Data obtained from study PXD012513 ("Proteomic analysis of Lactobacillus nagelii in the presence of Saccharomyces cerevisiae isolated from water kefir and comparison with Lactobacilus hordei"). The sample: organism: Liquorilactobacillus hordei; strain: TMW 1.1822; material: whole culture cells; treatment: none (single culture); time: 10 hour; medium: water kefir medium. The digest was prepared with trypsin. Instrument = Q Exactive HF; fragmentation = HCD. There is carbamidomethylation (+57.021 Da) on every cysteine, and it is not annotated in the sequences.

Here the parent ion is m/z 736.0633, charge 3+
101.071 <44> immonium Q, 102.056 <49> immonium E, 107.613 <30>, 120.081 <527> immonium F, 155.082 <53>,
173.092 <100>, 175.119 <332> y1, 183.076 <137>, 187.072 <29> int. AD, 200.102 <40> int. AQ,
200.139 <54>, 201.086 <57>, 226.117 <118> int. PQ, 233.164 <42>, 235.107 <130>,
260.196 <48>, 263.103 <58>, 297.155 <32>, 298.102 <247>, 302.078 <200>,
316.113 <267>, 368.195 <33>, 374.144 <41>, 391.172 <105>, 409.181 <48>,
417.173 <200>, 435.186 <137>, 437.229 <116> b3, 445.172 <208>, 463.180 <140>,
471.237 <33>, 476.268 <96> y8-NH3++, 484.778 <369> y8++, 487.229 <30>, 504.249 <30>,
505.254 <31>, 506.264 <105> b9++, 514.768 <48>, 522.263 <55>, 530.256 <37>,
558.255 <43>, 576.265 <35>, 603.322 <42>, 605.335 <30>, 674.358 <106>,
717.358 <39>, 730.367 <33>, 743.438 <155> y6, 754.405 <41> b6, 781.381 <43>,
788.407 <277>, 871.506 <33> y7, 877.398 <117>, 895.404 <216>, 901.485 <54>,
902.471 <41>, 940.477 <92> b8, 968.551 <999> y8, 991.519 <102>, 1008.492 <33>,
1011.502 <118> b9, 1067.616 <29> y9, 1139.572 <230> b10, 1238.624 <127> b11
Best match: LWHIGFADAQVPQNVEIIR
Estimated confidence: firm, 99%
Other possibilities: none
Modified residues: none | Elemental formula: C102H156N28O27 | Monoisotopic mass: 2205.1695 Da | From protein: FAD:protein FMN transferase (BSQ49_00480, A0A3Q8C8D7) | Order not shown by the fragments: L1-H3, I4-F6, A7-D8, N14-I18